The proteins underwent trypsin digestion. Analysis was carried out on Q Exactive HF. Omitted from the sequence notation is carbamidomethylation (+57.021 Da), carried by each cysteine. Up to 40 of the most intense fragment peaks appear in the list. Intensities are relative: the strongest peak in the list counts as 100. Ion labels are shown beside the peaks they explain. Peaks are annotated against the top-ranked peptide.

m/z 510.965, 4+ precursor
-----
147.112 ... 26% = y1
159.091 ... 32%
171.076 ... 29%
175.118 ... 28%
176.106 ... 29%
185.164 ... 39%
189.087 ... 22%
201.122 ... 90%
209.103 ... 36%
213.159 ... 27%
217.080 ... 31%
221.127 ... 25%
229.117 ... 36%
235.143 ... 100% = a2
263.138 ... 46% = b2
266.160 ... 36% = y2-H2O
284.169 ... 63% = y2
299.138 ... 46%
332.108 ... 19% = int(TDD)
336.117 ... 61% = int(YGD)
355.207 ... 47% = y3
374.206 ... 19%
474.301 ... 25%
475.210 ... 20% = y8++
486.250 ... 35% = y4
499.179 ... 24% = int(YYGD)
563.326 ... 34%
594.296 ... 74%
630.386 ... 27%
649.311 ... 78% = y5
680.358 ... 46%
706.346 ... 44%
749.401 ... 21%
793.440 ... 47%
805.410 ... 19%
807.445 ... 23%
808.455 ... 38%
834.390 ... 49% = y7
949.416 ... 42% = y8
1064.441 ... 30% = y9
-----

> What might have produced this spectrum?
VYYGDMFTDDGQYMAHK [confident, 99%]